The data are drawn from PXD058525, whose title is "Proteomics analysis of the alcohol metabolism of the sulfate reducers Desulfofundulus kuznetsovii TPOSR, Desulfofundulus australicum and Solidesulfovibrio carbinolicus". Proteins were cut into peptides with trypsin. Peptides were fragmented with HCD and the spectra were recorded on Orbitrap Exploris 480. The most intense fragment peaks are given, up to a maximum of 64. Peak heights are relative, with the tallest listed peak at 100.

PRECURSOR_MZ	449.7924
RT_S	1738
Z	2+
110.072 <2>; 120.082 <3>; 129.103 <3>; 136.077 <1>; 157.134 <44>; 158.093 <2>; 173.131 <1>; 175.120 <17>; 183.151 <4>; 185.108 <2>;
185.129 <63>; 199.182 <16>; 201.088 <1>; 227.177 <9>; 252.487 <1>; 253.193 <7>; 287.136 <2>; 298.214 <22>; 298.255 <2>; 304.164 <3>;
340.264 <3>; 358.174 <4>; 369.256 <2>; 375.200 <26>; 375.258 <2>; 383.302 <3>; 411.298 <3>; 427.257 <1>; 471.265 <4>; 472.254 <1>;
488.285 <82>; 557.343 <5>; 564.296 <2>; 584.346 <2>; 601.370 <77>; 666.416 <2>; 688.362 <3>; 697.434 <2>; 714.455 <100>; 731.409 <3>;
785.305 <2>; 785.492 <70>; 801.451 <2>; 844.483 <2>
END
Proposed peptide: IALLLAER, probability 99%
Modified residues: none | Formula: C41H75N11O11 | Matched intensity: 91% | Backbone bonds with an ion: 7 of 7 | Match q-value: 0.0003 | Protein: Curli assembly protein CsgG (C3Y92_02600, A0A4P6HI52) | Order not shown by the fragments: none
Ions assigned:
ion	m/z
y1	175.120
y2	304.164
y3	375.200
y4	488.285
y5	601.370
y6	714.455
y7	785.492
b2	185.129
b3	298.214
b4	411.298
y1-NH3	158.093
y2-NH3	287.136
y3-NH3	358.174
y5-NH3	584.346
y6-NH3	697.434
a2	157.134
a4	383.302
internal LL-CO	199.182
internal AE	201.088
internal LL	227.177
internal LLL	340.264
internal LLAE	427.257